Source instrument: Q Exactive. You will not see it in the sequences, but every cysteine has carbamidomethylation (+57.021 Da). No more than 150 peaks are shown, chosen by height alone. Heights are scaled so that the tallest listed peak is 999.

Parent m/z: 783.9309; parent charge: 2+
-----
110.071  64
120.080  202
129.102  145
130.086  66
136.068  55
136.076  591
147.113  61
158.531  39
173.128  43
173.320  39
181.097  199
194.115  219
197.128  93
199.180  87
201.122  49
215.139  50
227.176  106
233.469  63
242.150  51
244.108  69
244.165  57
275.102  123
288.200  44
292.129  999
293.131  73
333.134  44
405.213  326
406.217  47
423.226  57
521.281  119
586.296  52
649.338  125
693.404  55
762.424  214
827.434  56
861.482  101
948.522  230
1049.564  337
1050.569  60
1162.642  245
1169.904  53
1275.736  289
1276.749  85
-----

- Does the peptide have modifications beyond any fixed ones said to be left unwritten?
  No modifications to list.

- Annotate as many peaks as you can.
    147.113 y1
  521.281 y4
  649.338 y5
  762.424 y6
  861.482 y7
  948.522 y8
  1049.564 y9
  1162.642 y10
  1275.736 y11
  292.129 b2
  405.213 b3
  129.102 y1-H2O
  130.086 y1-NH3
  693.404 y12-H2O 2+
  275.102 b2-NH3
  197.128 internal LT-H2O
  199.180 internal LL-CO
  215.139 internal LT
  227.176 internal LL
  242.150 internal QL
  136.076 imm. Y
  293.131 b2 isotope
  406.217 b3 isotope
  1050.569 y9 isotope
  1276.749 y11 isotope

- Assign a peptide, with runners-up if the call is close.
  #1 YQLLTSVLQCLTK (99%)

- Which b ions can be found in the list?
  b2 and b3.

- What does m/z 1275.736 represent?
  The peak at m/z 1275.736 is the ion y11, which here means the last 11 residues (LLTSVLQCLTK), charge 1+.